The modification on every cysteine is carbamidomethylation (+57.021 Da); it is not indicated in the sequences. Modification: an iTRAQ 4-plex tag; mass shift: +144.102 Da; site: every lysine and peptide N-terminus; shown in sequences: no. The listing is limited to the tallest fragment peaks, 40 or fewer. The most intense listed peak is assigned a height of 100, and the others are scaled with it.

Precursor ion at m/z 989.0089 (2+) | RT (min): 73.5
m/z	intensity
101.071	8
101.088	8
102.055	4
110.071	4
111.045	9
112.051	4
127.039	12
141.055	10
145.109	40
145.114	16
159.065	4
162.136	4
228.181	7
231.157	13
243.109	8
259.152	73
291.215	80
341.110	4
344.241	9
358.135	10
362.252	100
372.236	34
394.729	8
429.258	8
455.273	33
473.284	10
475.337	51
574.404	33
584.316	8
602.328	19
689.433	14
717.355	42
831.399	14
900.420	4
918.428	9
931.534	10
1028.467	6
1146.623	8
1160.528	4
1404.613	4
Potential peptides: {"NLTEDNSQNQDVIAK": "99%"}
Modified residues: only the fixed ones
Molecular formula: C76[13C]6H137N23[15N]2O31
Explained intensity: 85%
Cleavages seen: 14 of 14
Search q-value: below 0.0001
Neutral mass: 1976.003 Da
Annotated peaks:
* 101.071 = immonium Q
* 102.055 = immonium E
* 145.109 = whole tag
* 231.157 = a1
* 243.109 = int QN
* 259.152 = b1
* 291.215 = y1
* 344.241 = a2
* 358.135 = int NQD
* 362.252 = y2
* 372.236 = b2
* 455.273 = b3-H2O
* 473.284 = b3
* 475.337 = y3
* 574.404 = y4
* 584.316 = b4-H2O
* 602.328 = b4
* 689.433 = y5
* 717.355 = b5
* 831.399 = b6
* 900.420 = b7-H2O
* 918.428 = b7
* 931.534 = y7
* 1146.623 = y9
* 1160.528 = b9

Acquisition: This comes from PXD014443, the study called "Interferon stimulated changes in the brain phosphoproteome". Material from Mus musculus was analysed. Sample details: material: primary astrocytes; extract: singly phosphorylated peptides; fraction: 2. The protein sample was treated with trypsin for digestion. Measured on Q Exactive.